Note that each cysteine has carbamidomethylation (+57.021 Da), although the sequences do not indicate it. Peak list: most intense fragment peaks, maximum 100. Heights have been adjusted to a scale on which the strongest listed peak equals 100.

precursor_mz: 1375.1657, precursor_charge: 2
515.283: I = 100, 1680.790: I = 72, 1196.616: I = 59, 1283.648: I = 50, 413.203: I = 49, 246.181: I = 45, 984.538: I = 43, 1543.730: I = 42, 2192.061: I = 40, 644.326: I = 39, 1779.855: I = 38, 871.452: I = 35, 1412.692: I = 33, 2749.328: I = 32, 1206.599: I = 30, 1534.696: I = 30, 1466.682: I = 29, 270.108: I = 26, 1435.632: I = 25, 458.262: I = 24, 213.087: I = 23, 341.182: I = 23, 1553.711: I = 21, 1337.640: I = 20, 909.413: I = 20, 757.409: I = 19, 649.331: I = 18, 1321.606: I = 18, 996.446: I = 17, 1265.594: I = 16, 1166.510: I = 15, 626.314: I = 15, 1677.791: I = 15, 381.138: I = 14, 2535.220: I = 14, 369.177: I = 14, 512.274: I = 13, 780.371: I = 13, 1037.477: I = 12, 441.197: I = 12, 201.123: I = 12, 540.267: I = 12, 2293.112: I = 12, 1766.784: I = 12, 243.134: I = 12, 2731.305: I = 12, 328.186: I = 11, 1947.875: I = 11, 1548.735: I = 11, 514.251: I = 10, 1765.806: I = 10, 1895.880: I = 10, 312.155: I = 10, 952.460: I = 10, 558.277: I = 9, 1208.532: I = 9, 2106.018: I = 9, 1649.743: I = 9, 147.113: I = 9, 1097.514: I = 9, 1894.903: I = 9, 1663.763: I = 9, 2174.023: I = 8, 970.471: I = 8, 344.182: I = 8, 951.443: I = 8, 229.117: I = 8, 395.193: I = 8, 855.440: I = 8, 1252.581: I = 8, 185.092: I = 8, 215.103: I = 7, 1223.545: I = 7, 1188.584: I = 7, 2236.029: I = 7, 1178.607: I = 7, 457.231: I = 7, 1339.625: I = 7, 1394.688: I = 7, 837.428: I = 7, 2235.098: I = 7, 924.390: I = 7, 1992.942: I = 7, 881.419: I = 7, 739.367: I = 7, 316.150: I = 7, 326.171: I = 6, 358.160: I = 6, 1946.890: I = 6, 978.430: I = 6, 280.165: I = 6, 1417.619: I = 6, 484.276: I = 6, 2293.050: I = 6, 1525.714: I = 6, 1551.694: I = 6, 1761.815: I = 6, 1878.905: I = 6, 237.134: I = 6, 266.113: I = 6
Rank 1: VDLETPSLDVHMESPDINIEGPDVK, 99%
Calculated monoisotopic mass: 2748.3164 Da; Bond coverage: 19 of 24; Residues the ladder does not order: V1-D2, P6-L8, P15-D16, P22-D23
Peak annotations: 147.113 is y1, 185.092 is internal PS, 201.123 is internal SL, 213.087 is internal PD, 215.103 is b2, 229.117 is internal DL, 237.134 is internal VH, 243.134 is internal LE, 246.181 is y2, 270.108 is internal GPD, 312.155 is internal PDV, 316.150 is internal SLD, 326.171 is internal PDI, 328.186 is b3, 344.182 is y3-17, 358.160 is internal DLE, 369.177 is internal GPDV, 413.203 is internal PSLD, 457.231 is b4, 458.262 is y4, 512.274 is internal PSLDV, 515.283 is y5, 540.267 is b5-18, 558.277 is b5, 626.314 is y6-18, 644.326 is y6, 649.331 is internal PSLDVH, 757.409 is y7, 837.428 is b8-18, 855.440 is b8, 871.452 is y8, 952.460 is b9-18, 970.471 is b9, 984.538 is y9, 1178.607 is y11-18, 1188.584 is b11-18, 1196.616 is y11, 1206.599 is b11, 1252.581 is b23^2, 1283.648 is y12, 1337.640 is b12, 1394.688 is y13-18, 1412.692 is y13, 1466.682 is b13, 1525.714 is y14-18, 1543.730 is y14, 1553.711 is b14, 1663.763 is y15-17, 1680.790 is y15, 1765.806 is b16, 1779.855 is y16, 2106.018 is b19, 2192.061 is y20, 2293.112 is y21, 2535.220 is y23, 2749.328 is p

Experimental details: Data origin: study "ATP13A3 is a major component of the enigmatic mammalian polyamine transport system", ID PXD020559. The sample was obtained from Cricetulus griseus. Experimental condition: strain: CHO cells; material: cells; extract: membrane fraction. The protease used was trypsin. MS used: Q Exactive HF. Where isotope peaks gave a fragment's charge, it was converted to its singly charged m/z.